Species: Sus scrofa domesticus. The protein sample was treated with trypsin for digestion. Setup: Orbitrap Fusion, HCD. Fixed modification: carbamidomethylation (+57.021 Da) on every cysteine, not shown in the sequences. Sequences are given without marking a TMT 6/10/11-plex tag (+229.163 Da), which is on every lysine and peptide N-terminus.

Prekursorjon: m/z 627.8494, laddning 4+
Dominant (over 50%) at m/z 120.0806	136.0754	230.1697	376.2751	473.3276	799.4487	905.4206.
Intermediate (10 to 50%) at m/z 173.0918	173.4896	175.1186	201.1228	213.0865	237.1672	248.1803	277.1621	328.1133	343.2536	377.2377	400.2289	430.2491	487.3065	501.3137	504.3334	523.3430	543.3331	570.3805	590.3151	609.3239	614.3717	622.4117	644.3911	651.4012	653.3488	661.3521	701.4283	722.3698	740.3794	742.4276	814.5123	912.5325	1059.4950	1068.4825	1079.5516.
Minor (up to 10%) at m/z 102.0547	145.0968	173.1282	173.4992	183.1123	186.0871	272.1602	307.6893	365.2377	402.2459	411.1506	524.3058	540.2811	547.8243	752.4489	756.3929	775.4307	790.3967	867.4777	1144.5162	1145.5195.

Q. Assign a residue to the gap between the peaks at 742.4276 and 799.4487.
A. A residue mass of 57.0215, that of glycine (G), matches the observed gap of 57.0211.

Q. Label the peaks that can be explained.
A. 376.2751 [y(1)] | 504.3334 [y(2)] | 651.4012 [y(3)] | 752.4489 [y(4)] | 867.4777 [y(5)] | 1079.5516 [y(7)] | 540.2811 [y(7)^2] | 430.2491 [b(2)] | 543.3331 [b(3)] | 614.3717 [b(4)] | 742.4276 [b(5)] | 799.4487 [b(6)] | 912.5325 [b(7)] | 487.3065 [y(2)-NH3] | 740.3794 [y(11)-H2O^2] | 272.1602 [int(VTA)] | 328.1133 [int(PDD)] | 102.0547 [imm E] | 120.0806 [imm F] | 230.1697 [whole tag]

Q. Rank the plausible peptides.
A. EALAQGLVTAVFPDDTFQK
Certainty: 99%
Further peaks fit a co-eluting peptide: LSCAEDYLSLVLNR, charge 3, m/z 628.00; its peaks: 175.1186 [y(1)] | 402.2459 [y(3)] | 501.3137 [y(4)] | 590.3151 [b(3)] | 661.3521 [b(4)] | 701.4283 [y(6)] | 790.3967 [b(5)] | 814.5123 [y(7)] | 905.4206 [b(6)] | 1068.4825 [b(7)]